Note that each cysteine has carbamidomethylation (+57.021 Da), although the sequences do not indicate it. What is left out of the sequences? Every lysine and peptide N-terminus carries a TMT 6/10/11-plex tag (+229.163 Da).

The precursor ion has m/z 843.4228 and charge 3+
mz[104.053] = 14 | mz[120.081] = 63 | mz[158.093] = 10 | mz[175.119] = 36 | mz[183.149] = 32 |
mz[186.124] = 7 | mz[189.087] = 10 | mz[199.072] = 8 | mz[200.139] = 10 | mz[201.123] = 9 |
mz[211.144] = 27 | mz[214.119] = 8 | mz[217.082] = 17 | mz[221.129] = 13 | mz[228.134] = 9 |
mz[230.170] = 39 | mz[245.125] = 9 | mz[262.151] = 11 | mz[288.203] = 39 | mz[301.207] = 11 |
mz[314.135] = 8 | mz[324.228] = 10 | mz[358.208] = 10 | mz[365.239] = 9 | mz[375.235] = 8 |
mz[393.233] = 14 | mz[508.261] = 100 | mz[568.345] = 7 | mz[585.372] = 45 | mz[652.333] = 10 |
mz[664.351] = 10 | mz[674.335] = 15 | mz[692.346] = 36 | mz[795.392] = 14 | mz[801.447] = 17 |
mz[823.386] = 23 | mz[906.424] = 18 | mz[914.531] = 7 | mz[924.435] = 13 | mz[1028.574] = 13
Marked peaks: {"175.119": "y1 +R", "262.151": "y2 +S", "375.235": "y3 +L", "585.372": "y5 +PI", "801.447": "y7 +SE", "914.531": "y8 +L", "1028.574": "y9 +N", "393.233": "b1 +Y", "508.261": "b2 +D", "692.346": "b4 +PS", "823.386": "b5 +M", "924.435": "b6 +T", "158.093": "y1-NH3", "245.125": "y2-NH3", "358.208": "y3-NH3", "568.345": "y5-NH3", "674.335": "b4-H2O", "906.424": "b6-H2O", "365.239": "a1", "664.351": "a4", "795.392": "a5", "183.149": "int. PI-CO", "186.124": "int. NV-CO", "189.087": "int. SE-CO", "199.072": "int. SE-H2O", "200.139": "int. NL-CO", "201.123": "int. LS", "211.144": "int. PI", "214.119": "int. NV", "217.082": "int. SE", "228.134": "int. NL", "314.135": "int. SEP", "324.228": "int. PIL", "104.053": "Imm-M", "120.081": "Imm-F", "230.170": "whole tag"}
Rank 1: YDPSMTFSENVNLSEPILSR
Certainty: near certain, 99%
Modified residues: only the fixed ones
Formula: C108[13C]4H175N26[15N]O37S
Calculated mass: 2527.2467 Da
Error: -0.1 ppm
Intensity explained: 91%
Bonds covered: 12 of 19
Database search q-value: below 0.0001
Taxon: Drosophila melanogaster
Neutral mass: 2527.247 Da

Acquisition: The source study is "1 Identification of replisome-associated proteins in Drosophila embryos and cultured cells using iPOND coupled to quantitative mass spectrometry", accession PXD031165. The sample material stems from Drosophila melanogaster. Recorded for this sample: material: whole embryos; time: 3-5 h after egg laying (post-MZT); extract: iPOND streptavidin pull-down of EdU-labelled nascent chromatin; multiplexed conditions: EdU pulse and thymidine chase replicates. The digestion used trypsin. Ion dissociation was performed by HCD.